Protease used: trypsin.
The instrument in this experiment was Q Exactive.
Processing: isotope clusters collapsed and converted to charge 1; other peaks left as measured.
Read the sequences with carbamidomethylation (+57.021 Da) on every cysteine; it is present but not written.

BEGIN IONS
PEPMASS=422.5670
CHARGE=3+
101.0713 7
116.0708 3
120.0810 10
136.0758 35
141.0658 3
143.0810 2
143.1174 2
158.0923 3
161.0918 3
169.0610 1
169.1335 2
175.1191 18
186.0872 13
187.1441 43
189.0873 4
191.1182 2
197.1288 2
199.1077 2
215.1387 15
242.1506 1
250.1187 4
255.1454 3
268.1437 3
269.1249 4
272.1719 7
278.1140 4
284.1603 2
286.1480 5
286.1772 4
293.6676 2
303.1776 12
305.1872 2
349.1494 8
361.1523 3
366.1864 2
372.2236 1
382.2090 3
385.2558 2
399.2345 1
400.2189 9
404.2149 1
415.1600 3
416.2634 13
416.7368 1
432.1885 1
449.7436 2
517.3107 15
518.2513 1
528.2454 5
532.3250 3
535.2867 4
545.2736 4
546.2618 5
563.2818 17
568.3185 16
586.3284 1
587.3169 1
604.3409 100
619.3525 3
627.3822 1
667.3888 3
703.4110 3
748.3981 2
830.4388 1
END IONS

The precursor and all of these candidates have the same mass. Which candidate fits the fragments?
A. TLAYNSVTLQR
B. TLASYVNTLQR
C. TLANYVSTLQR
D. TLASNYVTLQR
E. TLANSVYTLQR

The answer is C. b and y ion matches: 8 for A, 6 for B, 10 for C, 6 for D and 8 for E.

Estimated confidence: confident
Assigned peaks:
  604.3409 y5
  187.1441 a2
  136.0758 immonium Y
  175.1191 y1
  563.2818 b5
  215.1387 b2
  517.3107 y4
  186.0872 int(AN)
  416.2634 y3
  303.1776 y2
  400.2189 b4
  349.1494 int(ANY)
  101.0713 immonium Q
  286.1480 y2-NH3
  546.2618 b5-NH3
  278.1140 int(NY)
  250.1187 int(NY-CO)
  545.2736 b5-H2O
  535.2867 a5
  286.1772 b3
  189.0873 int(ST)
  158.0923 y1-NH3
  382.2090 b4-H2O
  161.0918 int(ST-CO)
  703.4110 y6
  293.6676 y5-H2O++
  197.1288 b2-H2O
  242.1506 int(LQ)
  586.3284 y5-H2O
  587.3169 y5-NH3
  399.2345 y3-NH3
  372.2236 a4